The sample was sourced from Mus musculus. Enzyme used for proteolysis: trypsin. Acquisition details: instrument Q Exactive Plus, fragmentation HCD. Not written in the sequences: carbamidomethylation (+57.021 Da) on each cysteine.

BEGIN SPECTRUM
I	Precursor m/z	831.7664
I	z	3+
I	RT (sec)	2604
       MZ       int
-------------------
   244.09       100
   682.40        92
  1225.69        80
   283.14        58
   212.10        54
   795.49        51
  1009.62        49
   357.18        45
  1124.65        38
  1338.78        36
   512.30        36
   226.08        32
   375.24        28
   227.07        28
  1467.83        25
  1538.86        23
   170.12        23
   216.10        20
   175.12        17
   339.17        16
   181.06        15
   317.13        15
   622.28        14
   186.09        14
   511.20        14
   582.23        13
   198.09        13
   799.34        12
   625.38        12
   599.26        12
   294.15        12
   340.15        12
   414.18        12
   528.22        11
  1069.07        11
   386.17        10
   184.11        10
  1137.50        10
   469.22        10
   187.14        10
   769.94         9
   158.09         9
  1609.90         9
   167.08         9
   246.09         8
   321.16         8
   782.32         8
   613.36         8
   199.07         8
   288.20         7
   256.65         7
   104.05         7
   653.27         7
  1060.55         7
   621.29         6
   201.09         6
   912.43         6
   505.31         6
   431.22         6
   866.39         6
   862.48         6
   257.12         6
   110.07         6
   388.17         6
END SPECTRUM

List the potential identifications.
QDLPNAMNAAEITDK[hydroxyisobutyryl]LGLHSLR - 90%

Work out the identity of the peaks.
244.09 -> b2; 682.40 -> y6; 1225.69 -> y10; 283.14 -> internal PNA; 212.10 -> internal PN; 795.49 -> y7; 1009.62 -> y8; 357.18 -> b3; 1124.65 -> y9; 1338.78 -> y11; 512.30 -> y4; 226.08 -> b2-H2O; 375.24 -> y3; 227.07 -> b2-NH3; 1467.83 -> y12; 1538.86 -> y13; 216.10 -> a2; 175.12 -> y1; 339.17 -> b3-H2O; 317.13 -> internal NAM; 622.28 -> b6-NH3; 186.09 -> internal NA; 625.38 -> y5; 599.26 -> internal PNAMNA; 340.15 -> b3-NH3; 414.18 -> internal PNAM; 528.22 -> internal PNAMN; 1069.07 -> y19 2+; 386.17 -> internal NAAE; 184.11 -> internal PN-CO; 1137.50 -> b11-H2O; 769.94 -> y13 2+; 158.09 -> y1-NH3; 1609.90 -> y14; 246.09 -> internal MN; 613.36 -> y10 2+; 288.20 -> y2; 256.65 -> y4 2+; 104.05 -> immonium M; 1060.55 -> y19-NH3 2+; 201.09 -> internal AE; 505.31 -> y8 2+; 431.22 -> internal TDK[hydroxyisobutyryl]; 866.39 -> b8-H2O; 862.48 -> y15 2+; 257.12 -> internal NAA; 110.07 -> immonium H; 388.17 -> internal AMNA

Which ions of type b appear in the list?
b2 and b3.

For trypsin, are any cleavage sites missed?
No missed sites.

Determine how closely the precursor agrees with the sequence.
The m/z should be 831.7637 in theory, so the error is +3.2 ppm.

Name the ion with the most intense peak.
m/z 244.09: b2, the first 2 residues (QD), charge 1+.